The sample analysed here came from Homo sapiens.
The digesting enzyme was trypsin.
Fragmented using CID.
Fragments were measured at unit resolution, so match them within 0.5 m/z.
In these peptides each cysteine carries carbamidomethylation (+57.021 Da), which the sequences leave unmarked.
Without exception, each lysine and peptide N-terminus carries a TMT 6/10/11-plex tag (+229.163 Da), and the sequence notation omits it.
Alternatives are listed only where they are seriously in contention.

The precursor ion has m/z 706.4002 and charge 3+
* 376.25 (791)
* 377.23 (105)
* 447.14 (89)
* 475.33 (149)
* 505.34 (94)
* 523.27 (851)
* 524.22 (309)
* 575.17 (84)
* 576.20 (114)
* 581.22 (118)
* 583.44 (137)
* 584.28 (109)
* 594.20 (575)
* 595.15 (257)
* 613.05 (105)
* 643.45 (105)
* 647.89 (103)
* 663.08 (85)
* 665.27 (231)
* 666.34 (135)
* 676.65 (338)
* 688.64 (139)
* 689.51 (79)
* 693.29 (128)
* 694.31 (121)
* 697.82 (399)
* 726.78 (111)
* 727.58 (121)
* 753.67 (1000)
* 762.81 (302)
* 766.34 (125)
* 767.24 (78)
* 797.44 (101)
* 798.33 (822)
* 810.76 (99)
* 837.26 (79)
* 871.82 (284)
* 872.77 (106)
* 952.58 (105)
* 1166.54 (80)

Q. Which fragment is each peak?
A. 376.25 is y1 +K; 523.27 is y2 +F; 594.20 is y3 +A; 665.27 is y4 +A; 766.34 is y5 +T; 952.58 is y6 +W; 697.82 is y10^2+; 837.26 is b5; 583.44 is b8^2+ +SQL; 676.65 is b9^2+ +W; 726.78 is b10^2+ +T; 762.81 is b11^2+ +A; 798.33 is b12^2+ +A; 871.82 is b13^2+ +F; 576.20 is y3-H2O; 377.23 is y1 isotope; 524.22 is y2 isotope; 595.15 is y3 isotope; 767.24 is y5 isotope

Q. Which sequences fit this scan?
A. SPYFLSQLWTAAFK (prob. 0.99)

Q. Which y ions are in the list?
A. y1, y2, y3, y4, y5, y6 and y10.

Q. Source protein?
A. Rho GTPase-activating protein 5 (ARHGAP5, Q13017), residues 641 to 654.

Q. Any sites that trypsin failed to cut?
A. No, none.